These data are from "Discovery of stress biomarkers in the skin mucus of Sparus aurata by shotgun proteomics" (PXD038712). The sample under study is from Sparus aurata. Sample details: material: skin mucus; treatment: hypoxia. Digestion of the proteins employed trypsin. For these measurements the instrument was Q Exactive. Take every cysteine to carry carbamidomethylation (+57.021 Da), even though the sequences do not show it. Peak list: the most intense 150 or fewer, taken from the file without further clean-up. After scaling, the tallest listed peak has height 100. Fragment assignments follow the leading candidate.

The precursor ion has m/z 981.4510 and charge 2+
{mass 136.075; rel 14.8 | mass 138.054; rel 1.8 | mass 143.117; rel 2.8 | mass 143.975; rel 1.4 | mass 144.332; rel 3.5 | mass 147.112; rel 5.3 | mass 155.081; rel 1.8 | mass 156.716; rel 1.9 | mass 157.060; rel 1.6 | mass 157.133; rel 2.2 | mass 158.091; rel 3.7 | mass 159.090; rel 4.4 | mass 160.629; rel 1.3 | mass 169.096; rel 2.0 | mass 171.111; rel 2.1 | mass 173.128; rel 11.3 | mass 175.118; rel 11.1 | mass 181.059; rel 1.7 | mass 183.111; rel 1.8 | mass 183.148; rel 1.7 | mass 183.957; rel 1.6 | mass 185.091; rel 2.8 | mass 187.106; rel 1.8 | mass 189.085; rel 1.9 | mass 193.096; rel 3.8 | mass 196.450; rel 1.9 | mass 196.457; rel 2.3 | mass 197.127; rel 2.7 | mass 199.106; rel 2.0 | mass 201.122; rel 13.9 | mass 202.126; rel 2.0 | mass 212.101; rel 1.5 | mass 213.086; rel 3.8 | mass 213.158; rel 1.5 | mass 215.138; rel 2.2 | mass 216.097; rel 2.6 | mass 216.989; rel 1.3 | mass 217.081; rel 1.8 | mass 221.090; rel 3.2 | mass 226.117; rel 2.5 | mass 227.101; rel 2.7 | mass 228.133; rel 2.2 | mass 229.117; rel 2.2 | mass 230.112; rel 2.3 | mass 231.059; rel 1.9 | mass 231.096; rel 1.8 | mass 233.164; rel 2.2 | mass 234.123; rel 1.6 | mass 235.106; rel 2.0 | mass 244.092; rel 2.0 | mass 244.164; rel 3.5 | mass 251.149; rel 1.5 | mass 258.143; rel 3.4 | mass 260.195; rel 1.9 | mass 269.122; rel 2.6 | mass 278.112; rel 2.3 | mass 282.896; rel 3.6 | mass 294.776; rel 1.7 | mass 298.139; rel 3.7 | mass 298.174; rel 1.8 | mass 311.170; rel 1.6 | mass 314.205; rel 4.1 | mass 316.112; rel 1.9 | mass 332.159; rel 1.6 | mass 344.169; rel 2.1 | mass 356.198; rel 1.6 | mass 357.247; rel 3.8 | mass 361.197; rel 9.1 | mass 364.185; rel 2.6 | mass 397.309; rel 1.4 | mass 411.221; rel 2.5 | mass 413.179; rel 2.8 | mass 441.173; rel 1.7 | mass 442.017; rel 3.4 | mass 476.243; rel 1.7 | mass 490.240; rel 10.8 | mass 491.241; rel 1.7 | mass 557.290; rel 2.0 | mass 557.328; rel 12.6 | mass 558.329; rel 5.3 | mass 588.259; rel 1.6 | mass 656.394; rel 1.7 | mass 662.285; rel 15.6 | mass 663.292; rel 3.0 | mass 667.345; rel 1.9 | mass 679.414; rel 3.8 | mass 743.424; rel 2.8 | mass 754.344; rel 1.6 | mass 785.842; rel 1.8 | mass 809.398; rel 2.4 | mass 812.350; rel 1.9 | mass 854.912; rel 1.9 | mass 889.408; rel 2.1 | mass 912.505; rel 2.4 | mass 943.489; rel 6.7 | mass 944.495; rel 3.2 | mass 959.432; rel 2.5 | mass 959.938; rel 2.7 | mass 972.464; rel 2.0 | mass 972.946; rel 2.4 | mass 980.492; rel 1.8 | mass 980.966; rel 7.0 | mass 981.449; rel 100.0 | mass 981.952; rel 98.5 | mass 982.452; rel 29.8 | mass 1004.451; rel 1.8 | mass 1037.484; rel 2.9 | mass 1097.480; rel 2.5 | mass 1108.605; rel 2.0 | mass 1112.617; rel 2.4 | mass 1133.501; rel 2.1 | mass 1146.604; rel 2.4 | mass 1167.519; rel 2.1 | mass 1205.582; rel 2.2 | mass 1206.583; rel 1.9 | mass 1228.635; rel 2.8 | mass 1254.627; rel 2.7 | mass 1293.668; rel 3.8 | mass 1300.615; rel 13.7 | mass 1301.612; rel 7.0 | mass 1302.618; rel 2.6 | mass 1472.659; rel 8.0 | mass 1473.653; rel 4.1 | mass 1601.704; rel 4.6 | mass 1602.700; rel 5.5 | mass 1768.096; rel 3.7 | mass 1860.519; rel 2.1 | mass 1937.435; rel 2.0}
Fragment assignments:
- 175.118: y1
- 361.197: y2
- 490.240: y3
- 662.285: y5
- 201.122: b2
- 364.185: b3
- 1300.615: b10
- 1472.659: b12
- 1601.704: b13
- 158.091: y1-NH3
- 344.169: y2-NH3
- 183.111: b2-H2O
- 173.128: a2
- 972.946: precursor-NH3++
- 981.449: precursor++
- 136.075: imm. Y
- 159.090: imm. W
- 202.126: b2 isotope
- 491.241: y3 isotope
- 663.292: y5 isotope
- 981.952: precursor++ isotope
- 982.452: precursor++ 2nd isotope
- 1301.612: b10 isotope
- 1302.618: b10 2nd isotope
- 1473.653: b12 isotope
- 1602.700: b13 isotope
Proposed peptide: TVYFREEFLDGDEWR
Certainty: firm
Competing matches: n/a
Molecular formula: C90H124N22O28
Theoretical neutral mass: 1960.8955 Da
Mass error: -4.1 ppm
Intensity explained: 60%
Bond coverage: 6 of 14
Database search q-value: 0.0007
Cleavage: one end was not made by the enzyme